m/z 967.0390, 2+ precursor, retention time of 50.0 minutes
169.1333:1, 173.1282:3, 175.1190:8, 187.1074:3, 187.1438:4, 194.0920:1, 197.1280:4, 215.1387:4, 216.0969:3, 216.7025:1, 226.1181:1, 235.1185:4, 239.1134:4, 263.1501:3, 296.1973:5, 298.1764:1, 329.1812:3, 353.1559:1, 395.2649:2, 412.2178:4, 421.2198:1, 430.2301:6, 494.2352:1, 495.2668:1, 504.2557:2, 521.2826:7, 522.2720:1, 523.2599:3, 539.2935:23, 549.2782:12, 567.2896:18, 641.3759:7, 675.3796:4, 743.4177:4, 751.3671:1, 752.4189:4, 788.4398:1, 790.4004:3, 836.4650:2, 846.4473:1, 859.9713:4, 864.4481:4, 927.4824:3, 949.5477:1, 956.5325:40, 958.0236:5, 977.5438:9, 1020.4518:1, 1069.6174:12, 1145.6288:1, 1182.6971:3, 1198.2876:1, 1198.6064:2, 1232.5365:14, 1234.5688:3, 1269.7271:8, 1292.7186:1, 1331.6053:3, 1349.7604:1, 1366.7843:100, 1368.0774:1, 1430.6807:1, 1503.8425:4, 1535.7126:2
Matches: {"TINTHPSLLPAFPGAAAVR": 0.99}
Mods: none | Theoretical neutral mass: 1932.0581 Da | Mass error: +2.7 ppm | Backbone bonds with an ion: 11 of 18 | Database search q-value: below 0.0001 | From protein: Phosphoribosylglycinamide formyltransferase (purN, Q0RRJ5) | Protein positions: 104-122 | Taxon: Frankia alni
Peak assignments:
| m/z | ion |
|---|---|
| 175.1190 | y1 |
| 641.3759 | y7 |
| 788.4398 | y8 |
| 956.5325 | y10 |
| 1069.6174 | y11 |
| 1182.6971 | y12 |
| 1269.7271 | y13 |
| 1366.7843 | y14 |
| 1503.8425 | y15 |
| 752.4189 | y15++ |
| 859.9713 | y17++ |
| 215.1387 | b2 |
| 329.1812 | b3 |
| 430.2301 | b4 |
| 567.2896 | b5 |
| 751.3671 | b7 |
| 864.4481 | b8 |
| 977.5438 | b9 |
| 1145.6288 | b11 |
| 1349.7604 | y14-NH3 |
| 675.3796 | y14-NH3++ |
| 743.4177 | y15-H2O++ |
| 197.1280 | b2-H2O |
| 412.2178 | b4-H2O |
| 549.2782 | b5-H2O |
| 846.4473 | b8-H2O |
| 187.1438 | a2 |
| 539.2935 | a5 |
| 836.4650 | a8 |
| 949.5477 | a9 |
| 958.0236 | precursor-H2O++ |
| 216.0969 | int NT |
| 226.1181 | int PGA |
| 235.1185 | int HP |
| 239.1134 | int TH |
| 298.1764 | int PSL |
| 353.1559 | int NTH |
| 395.2649 | int LLPA |

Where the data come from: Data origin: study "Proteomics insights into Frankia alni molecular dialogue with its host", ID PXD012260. The sample is from Frankia alni ACN14a. Experimental condition: strain: ACN14a. enzyme=trypsin. The mass spectrometer used for acquisition was Q Exactive.